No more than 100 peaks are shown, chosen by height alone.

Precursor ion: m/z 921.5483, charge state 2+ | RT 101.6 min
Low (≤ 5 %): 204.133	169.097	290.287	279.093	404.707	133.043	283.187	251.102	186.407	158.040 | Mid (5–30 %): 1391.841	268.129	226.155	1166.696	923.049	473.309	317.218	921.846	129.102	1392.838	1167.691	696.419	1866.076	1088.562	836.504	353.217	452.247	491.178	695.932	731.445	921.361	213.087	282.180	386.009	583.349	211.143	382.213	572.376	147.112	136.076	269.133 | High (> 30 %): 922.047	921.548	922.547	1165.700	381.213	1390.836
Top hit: [Formyl]-AAPLAPKPGTPLQVGVGLK, probability 90%
Mods: formylation on the N-terminus
Formula: C85H144N22O23
Backbone bonds with an ion: 9 of 18
Observed mass: 1841.082 Da
Order not fixed by the main ion series: A1-A2, P6-K7, P8-Q13, G15-V16, G17-L18
Peak assignments: [(129.10, "y1-H2O+"), (147.11, "y1+"), (169.10, "AP internal"), (211.14, "PL internal"), (226.16, "PK internal"), (268.13, "b3+"), (269.13, "b3+ M+1"), (282.18, "APL internal"), (317.22, "y3+"), (353.22, "a4+"), (381.21, "b4+"), (382.21, "b4+ M+1"), (452.25, "b5+"), (473.31, "y5+"), (572.38, "y6+"), (583.35, "y12++"), (695.93, "y14++"), (731.45, "y15++"), (836.50, "y17++"), (921.55, "prec++"), (922.05, "prec++ M+1"), (922.55, "prec++ M+2"), (923.05, "prec++ M+3"), (1165.70, "y12+"), (1166.70, "y12+ M+1"), (1167.69, "y12+ M+2"), (1390.84, "y14+"), (1391.84, "y14+ M+1"), (1392.84, "y14+ M+2")]

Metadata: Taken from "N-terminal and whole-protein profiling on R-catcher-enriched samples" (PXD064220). The sample: organism: Homo sapiens; material: cell line lysate, R-catcher-enriched proteins; treatment: R-catcher pull-down (N-terminal arginylation binder); extract: whole-protein tryptic digest, high-pH RPLC fractionated; fraction: high-pH fraction 02. Peptides were produced with trypsin as the protease. Peptides were fragmented with HCD and the spectra were recorded on Q Exactive.